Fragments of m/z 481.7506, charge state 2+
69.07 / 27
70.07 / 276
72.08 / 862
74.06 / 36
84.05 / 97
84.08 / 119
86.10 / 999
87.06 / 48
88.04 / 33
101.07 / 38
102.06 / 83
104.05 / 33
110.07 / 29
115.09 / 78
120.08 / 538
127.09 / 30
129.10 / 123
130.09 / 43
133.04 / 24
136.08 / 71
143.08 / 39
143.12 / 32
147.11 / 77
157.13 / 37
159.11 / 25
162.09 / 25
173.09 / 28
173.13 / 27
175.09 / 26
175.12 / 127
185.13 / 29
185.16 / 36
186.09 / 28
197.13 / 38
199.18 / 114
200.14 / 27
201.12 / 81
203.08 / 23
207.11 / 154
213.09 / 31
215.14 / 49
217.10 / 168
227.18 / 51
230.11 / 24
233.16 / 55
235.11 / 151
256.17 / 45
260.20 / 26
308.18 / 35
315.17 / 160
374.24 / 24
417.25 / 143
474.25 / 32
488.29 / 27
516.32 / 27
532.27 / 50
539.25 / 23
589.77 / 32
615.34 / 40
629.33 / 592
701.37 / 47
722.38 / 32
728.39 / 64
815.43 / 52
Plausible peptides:
#1 FSVPDLER | very high, 99%
Calculated monoisotopic mass: 961.4869 Da; Precursor mass error: -0.3 ppm; Intensity explained: 71%; Bond coverage: 6 of 7; Protein match: Ankyrin repeat protein 1 (GL50803_0095192, A8B3S9); Protein's organism: Giardia intestinalis; Residues the ladder does not order: L6-E7
Peak labels:
69.07 / 27 [unassigned]
70.07 / 276 [Imm-P]
72.08 / 862 [Imm-V]
74.06 / 36 [unassigned]
84.05 / 97 [Imm-E-18]
84.08 / 119 [unassigned]
86.10 / 999 [Imm-L/I]
87.06 / 48 [unassigned]
88.04 / 33 [Imm-D]
101.07 / 38 [unassigned]
102.06 / 83 [Imm-E]
104.05 / 33 [unassigned]
110.07 / 29 [unassigned]
115.09 / 78 [unassigned]
120.08 / 538 [Imm-F]
127.09 / 30 [unassigned]
129.10 / 123 [unassigned]
130.09 / 43 [unassigned]
133.04 / 24 [unassigned]
136.08 / 71 [unassigned]
143.08 / 39 [unassigned]
143.12 / 32 [unassigned]
147.11 / 77 [unassigned]
157.13 / 37 [unassigned]
159.11 / 25 [unassigned]
162.09 / 25 [unassigned]
173.09 / 28 [unassigned]
173.13 / 27 [unassigned]
175.09 / 26 [unassigned]
175.12 / 127 [y1]
185.13 / 29 [unassigned]
185.16 / 36 [unassigned]
186.09 / 28 [unassigned]
197.13 / 38 [internal VP]
199.18 / 114 [unassigned]
200.14 / 27 [unassigned]
201.12 / 81 [unassigned]
203.08 / 23 [unassigned]
207.11 / 154 [a2]
213.09 / 31 [internal PD]
215.14 / 49 [unassigned]
217.10 / 168 [b2-18]
227.18 / 51 [unassigned]
230.11 / 24 [unassigned]
233.16 / 55 [unassigned]
235.11 / 151 [b2]
256.17 / 45 [unassigned]
260.20 / 26 [unassigned]
308.18 / 35 [unassigned]
315.17 / 160 [y5^2]
374.24 / 24 [unassigned]
417.25 / 143 [y3]
474.25 / 32 [unassigned]
488.29 / 27 [unassigned]
516.32 / 27 [unassigned]
532.27 / 50 [y4]
539.25 / 23 [unassigned]
589.77 / 32 [unassigned]
615.34 / 40 [unassigned]
629.33 / 592 [y5]
701.37 / 47 [unassigned]
722.38 / 32 [unassigned]
728.39 / 64 [y6]
815.43 / 52 [y7]

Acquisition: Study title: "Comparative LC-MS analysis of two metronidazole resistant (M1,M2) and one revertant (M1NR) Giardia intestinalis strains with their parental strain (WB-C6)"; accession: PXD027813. This sample is of Giardia lamblia ATCC 50803 origin. Sample details: material: trophozoite cells; medium: TYI-S-33; strain: WB-C6; genotype: parental, metronidazole sensitive. Cleaved with trypsin. Measured on Q Exactive Plus (HCD).